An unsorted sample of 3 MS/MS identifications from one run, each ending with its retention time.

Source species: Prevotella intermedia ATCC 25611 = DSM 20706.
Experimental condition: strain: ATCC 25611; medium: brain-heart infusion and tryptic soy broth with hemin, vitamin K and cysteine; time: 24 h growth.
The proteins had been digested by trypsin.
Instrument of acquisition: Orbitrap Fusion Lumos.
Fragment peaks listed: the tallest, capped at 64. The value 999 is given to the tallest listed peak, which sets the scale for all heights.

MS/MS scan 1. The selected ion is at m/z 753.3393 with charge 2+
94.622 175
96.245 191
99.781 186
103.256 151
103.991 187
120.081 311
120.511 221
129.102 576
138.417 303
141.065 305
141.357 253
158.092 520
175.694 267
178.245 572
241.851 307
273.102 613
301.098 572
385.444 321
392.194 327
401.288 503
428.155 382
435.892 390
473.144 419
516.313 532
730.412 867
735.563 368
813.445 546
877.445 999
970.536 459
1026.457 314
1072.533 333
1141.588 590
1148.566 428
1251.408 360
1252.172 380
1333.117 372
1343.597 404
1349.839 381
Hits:
  [Delta:H(2)C(2)]-NC[Carbamidomethyl]GDGVM[Oxidation]VDDIIR (90%)
Peak annotations: 401.288 -> y(3); 516.313 -> y(4); 730.412 -> y(6); 877.445 -> y(7); 1148.566 -> y(10); 141.065 -> b(1); 301.098 -> b(2); 473.144 -> b(4); 158.092 -> y(1)-NH3; 813.445 -> y(7)-CH4SO; 1141.588 -> y(11)-CH4SO; 273.102 -> a(2)
RT: 42.9 min

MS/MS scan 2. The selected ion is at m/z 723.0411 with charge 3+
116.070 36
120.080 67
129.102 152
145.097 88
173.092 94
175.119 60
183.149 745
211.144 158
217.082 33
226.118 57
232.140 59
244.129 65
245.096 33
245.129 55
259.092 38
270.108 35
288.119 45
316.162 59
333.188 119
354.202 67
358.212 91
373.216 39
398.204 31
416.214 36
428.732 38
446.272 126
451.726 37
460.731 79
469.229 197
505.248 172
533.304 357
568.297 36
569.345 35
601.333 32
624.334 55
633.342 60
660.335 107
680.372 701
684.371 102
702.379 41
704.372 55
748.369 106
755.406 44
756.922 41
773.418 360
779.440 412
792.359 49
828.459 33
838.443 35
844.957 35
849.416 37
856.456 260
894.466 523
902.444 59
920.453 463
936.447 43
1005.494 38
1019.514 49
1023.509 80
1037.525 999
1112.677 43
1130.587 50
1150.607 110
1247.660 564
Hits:
  ATDKPFLM[Oxidation]PIE[Methyl]DVFSITGR (90%)
Peak annotations: 175.119 -> y(1); 232.140 -> y(2); 333.188 -> y(3); 446.272 -> y(4); 533.304 -> y(5); 680.372 -> y(6); 779.440 -> y(7); 894.466 -> y(8); 1037.525 -> y(9); 1150.607 -> y(10); 1247.660 -> y(11); 624.334 -> y(11)^2+; 173.092 -> b(2); 288.119 -> b(3); 416.214 -> b(4); 660.335 -> b(6); 773.418 -> b(7); 920.453 -> b(8); 460.731 -> b(8)^2+; 1130.587 -> b(10); 316.162 -> y(3)-NH3; 1019.514 -> y(9)-H2O; 270.108 -> b(3)-H2O; 398.204 -> b(4)-H2O; 755.406 -> b(7)-H2O; 856.456 -> b(8)-CH4SO; 902.444 -> b(8)-H2O; 451.726 -> b(8)-H2O^2+; 145.097 -> a(2); 183.149 -> int. PI-CO; 211.144 -> int. PI; 217.082 -> int. TD; 244.129 -> int. DK; 245.096 -> int. M[Oxidation]P; 245.129 -> int. PF; 259.092 -> int. E[Methyl]D; 354.202 -> int. PIE[Methyl]; 358.212 -> int. PFL; 469.229 -> int. PIE[Methyl]D; 505.248 -> int. PFLM[Oxidation]; 568.297 -> int. PIE[Methyl]DV; 120.080 -> imm F
RT: 51.8 min

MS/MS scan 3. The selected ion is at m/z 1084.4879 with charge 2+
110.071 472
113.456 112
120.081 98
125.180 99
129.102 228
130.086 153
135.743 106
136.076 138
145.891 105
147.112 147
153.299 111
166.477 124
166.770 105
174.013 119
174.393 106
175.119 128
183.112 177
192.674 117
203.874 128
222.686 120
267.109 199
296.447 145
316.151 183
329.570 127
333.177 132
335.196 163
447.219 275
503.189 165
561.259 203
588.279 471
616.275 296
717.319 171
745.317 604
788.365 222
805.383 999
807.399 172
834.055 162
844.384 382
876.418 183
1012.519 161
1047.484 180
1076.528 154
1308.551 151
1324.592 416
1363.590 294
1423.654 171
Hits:
  ISDYHEVGGYGNAPFNNGEK (99%)
Peak annotations: 147.112 -> y(1); 333.177 -> y(3); 447.219 -> y(4); 561.259 -> y(5); 805.383 -> y(7); 876.418 -> y(8); 1047.484 -> y(10); 1324.592 -> y(13); 1423.654 -> y(14); 316.151 -> b(3); 616.275 -> b(5); 745.317 -> b(6); 844.384 -> b(7); 1363.590 -> b(13); 129.102 -> y(1)-H2O; 130.086 -> y(1)-NH3; 788.365 -> y(7)-NH3; 183.112 -> b(2)-H2O; 588.279 -> a(5); 717.319 -> a(6); 267.109 -> int. HE; 503.189 -> int. SDYH; 110.071 -> imm H; 120.081 -> imm F; 136.076 -> imm Y
RT: 30.9 min